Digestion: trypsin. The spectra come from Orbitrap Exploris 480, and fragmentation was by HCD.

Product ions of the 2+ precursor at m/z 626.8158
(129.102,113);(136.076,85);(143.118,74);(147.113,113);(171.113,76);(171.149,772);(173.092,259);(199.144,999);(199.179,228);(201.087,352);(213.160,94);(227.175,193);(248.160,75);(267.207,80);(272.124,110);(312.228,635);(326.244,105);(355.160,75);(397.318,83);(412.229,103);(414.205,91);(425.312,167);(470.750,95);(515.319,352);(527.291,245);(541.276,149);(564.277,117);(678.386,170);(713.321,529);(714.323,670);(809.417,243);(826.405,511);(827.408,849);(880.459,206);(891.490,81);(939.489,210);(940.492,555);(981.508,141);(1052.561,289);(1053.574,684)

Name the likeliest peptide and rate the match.
AEATAMYPGITK, probability 99%

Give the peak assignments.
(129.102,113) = y1-H2O;(136.076,85) = immonium Y;(143.118,74) = unassigned;(147.113,113) = y1;(171.113,76) = unassigned;(171.149,772) = unassigned;(173.092,259) = a2;(199.144,999) = unassigned;(199.179,228) = unassigned;(201.087,352) = b2;(213.160,94) = unassigned;(227.175,193) = unassigned;(248.160,75) = y2;(267.207,80) = unassigned;(272.124,110) = b3;(312.228,635) = unassigned;(326.244,105) = unassigned;(355.160,75) = b4-H2O;(397.318,83) = unassigned;(412.229,103) = unassigned;(414.205,91) = unassigned;(425.312,167) = unassigned;(470.750,95) = unassigned;(515.319,352) = y5;(527.291,245) = unassigned;(541.276,149) = unassigned;(564.277,117) = unassigned;(678.386,170) = y6;(713.321,529) = unassigned;(714.323,670) = unassigned;(809.417,243) = y7;(826.405,511) = unassigned;(827.408,849) = unassigned;(880.459,206) = y8;(891.490,81) = unassigned;(939.489,210) = unassigned;(940.492,555) = unassigned;(981.508,141) = y9;(1052.561,289) = unassigned;(1053.574,684) = unassigned
Further peaks fit a co-eluting peptide: VVLLLGDEHQK, charge 2, m/z 625.86; its peaks: 199.144 b2; 312.228 b3; 412.229 y3; 425.312 b4; 541.276 y4; 713.321 y6; 826.405 y7; 939.489 y8